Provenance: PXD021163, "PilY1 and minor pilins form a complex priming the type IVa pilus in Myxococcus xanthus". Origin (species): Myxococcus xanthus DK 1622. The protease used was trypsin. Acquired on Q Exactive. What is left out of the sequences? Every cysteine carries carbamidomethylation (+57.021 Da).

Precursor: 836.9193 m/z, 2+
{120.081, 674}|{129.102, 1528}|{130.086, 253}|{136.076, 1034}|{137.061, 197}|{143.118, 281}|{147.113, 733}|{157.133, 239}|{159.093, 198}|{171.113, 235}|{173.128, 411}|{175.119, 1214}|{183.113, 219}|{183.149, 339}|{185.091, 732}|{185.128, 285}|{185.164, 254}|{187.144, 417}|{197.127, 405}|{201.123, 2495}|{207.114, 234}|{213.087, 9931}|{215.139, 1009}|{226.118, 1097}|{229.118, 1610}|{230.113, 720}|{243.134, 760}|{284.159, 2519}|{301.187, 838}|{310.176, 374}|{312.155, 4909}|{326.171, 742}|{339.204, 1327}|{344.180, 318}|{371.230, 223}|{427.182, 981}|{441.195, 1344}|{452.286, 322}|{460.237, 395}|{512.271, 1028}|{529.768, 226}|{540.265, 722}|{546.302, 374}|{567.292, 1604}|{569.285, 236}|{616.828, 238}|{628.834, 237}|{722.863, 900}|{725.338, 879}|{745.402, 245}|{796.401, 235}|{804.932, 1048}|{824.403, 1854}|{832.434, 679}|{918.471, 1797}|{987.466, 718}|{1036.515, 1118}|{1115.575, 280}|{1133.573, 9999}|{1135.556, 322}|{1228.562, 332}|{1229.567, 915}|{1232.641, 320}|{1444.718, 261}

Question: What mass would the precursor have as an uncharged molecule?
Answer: (m/z − 1.00728) × 2 = 1671.824 Da.

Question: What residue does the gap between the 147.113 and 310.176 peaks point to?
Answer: A residue mass of 163.063, that of tyrosine (Y), matches the observed gap of 163.063.

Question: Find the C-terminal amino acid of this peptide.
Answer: Lysine, symbol K.

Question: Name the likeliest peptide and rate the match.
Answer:
1) DLPDVPGFSAQHVYK (0.99)

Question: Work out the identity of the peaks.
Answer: 120.08 F immonium, 129.10 y1-H2O, 130.09 y1-NH3, 136.08 Y immonium, 147.11 y1, 201.12 a2, 229.12 b2, 310.18 y2, 312.16 int. PDV, 326.17 b3, 441.20 b4, 512.27 a5, 540.27 b5, 546.30 y4, 567.29 y10++, 616.83 y11++, 722.86 y13++, 745.40 y6, 832.43 y7, 1036.52 y9, 1115.58 y10-H2O, 1133.57 y10, 1232.64 y11, 1444.72 y13

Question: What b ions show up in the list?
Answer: b2, b3, b4 and b5.

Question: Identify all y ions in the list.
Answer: y1, y2, y4, y6, y7, y9, y10, y11 and y13.